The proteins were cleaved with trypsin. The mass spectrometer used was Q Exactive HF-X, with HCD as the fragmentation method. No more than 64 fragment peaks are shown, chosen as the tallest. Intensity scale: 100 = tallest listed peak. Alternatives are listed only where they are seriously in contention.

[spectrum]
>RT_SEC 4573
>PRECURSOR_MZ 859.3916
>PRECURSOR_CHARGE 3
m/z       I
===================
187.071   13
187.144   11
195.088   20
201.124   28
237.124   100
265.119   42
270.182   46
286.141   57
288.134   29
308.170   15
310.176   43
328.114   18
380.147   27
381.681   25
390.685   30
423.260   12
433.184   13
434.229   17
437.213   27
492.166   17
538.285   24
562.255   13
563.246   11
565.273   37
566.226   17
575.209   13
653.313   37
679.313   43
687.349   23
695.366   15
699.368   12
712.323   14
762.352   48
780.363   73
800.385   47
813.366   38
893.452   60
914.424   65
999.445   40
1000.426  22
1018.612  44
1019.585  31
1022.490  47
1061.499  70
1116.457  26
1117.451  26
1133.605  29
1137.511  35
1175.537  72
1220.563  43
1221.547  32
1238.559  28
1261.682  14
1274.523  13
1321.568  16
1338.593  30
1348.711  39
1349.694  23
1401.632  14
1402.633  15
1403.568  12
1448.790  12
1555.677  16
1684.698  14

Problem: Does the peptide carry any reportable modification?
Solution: The answer is no.

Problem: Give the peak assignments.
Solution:
ion	m/z
b2	195.088
int. TY-CO	237.124
int. TY	265.119
b3	308.170
y2	310.176
int. DTY	380.147
b7-H2O++	381.681
b7++	390.685
y3	423.260
b4	437.213
y4	538.285
b5	565.273
y5	653.313
b6	679.313
b7-H2O	762.352
b7	780.363
y6	800.385
b8	893.452
y7	914.424
b9	1022.490
y8	1061.499
b10	1137.511
y9	1175.537
b11-H2O	1220.563
b11-NH3	1221.547
b11	1238.559
y10-NH3	1321.568
y10	1338.593
b12	1401.632
b12 13C	1402.633

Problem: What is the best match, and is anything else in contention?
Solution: HGLEQNTLEDTYNFNFDDIYK
How sure: 0.99
Competing matches: none
Likely co-fragmented peptide: IGVVSQDPLLFSNSIK (2+), giving b3 270.182, b7 699.368, y11 1261.682, y12 1348.711